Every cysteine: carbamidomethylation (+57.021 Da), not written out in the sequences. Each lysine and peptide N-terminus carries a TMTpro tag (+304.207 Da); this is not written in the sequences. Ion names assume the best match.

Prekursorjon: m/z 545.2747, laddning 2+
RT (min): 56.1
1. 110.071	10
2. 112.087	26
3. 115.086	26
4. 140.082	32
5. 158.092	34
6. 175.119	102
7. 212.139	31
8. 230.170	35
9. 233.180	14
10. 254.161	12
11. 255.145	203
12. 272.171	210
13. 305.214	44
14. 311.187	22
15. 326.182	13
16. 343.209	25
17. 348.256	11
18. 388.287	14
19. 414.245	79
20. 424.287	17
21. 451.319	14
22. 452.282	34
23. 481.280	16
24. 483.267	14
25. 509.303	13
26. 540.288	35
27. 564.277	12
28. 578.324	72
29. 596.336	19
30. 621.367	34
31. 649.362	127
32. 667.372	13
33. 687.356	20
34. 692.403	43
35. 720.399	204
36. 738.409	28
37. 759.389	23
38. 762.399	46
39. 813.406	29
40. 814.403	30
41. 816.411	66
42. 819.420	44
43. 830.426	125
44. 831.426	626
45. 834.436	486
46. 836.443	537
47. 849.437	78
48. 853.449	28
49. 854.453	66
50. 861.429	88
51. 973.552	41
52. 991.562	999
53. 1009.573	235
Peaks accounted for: y(1)+ (175.119) | y(2)+ (272.171) | y(3)+ (343.209) | y(4)+ (414.245) | b(1)+ (452.282) | b(2)+ (509.303) | y(1)-NH3+ (158.092) | y(2)-H2O+ (254.161) | y(2)-NH3+ (255.145) | y(3)-NH3+ (326.182) | y(5)-H3PO4+ (483.267) | y(6)-H3PO4+ (540.288) | b(3)-H3PO4+ (578.324) | b(4)-H3PO4+ (649.362) | b(5)-H3PO4+ (720.399) | a(1)+ (424.287) | immonium R-NH3 (112.087) | whole tag (305.214)
ID: FGS[Phospho]AAPR - 0.99
Mods: phosphorylation on S3
Precursor mass error: +0.7 ppm
Share of listed intensity explained: 24%
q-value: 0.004
From protein: Metabotropic glutamate receptor 2 (Grm2, P31421)

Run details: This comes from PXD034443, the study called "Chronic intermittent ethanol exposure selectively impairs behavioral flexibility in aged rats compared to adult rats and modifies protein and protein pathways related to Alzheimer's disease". Species of origin: Rattus norvegicus. Sample details: material: hippocampus; time: aged (70 weeks old at start); extract: phosphopeptide enrichment; tmt mix: ethanol gavage and water gavage rats; fraction: 11. Cleavage enzyme: trypsin. These spectra were measured on Q Exactive HF.